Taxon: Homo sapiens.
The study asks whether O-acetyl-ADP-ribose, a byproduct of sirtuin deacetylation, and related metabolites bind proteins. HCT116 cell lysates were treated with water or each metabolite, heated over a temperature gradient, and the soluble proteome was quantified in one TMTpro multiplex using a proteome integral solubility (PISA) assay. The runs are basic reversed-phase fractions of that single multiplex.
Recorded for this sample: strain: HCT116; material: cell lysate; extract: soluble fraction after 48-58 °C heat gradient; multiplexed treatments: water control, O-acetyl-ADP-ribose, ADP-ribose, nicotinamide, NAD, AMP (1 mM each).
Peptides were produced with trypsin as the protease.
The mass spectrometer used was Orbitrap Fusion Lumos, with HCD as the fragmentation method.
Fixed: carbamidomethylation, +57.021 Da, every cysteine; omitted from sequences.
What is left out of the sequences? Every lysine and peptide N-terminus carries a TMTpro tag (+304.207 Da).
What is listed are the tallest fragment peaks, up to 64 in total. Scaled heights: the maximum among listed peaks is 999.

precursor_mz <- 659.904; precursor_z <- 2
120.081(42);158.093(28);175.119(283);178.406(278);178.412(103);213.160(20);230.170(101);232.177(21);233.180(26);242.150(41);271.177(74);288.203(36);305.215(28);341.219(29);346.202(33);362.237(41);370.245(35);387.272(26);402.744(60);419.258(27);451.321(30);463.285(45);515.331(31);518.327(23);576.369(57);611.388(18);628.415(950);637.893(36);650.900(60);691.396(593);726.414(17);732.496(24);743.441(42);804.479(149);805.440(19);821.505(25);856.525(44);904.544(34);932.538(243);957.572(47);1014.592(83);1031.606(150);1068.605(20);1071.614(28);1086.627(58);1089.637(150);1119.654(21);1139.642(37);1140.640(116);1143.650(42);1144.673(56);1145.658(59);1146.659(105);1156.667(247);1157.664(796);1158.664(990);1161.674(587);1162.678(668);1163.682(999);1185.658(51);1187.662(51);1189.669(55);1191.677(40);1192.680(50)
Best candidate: GTLDLQVIR
Confidence: near certain
Also possible: none close
Share of listed intensity explained: 33%; Bond coverage: 8 of 8; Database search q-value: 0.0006; Protein: Spindlin interactor and repressor of chromatin-binding protein (SPINDOC, Q9BUA3); Location: 319-327; Species: Homo sapiens; Order taken from the database: none
Ion assignments:
mz,ion
158.093,y1-NH3
175.119,y1
271.177,y2-NH3
288.203,y2
305.215,cleaved tag
341.219,int LQV
362.237,b1
370.245,y3-NH3
387.272,y3
463.285,b2
515.331,y4
576.369,b3
611.388,y5-NH3
628.415,y5
650.900,p-H2O²⁺
691.396,b4
726.414,y6-NH3
743.441,y6
804.479,b5
856.525,y7
904.544,a6
932.538,b6
957.572,y8
1031.606,b7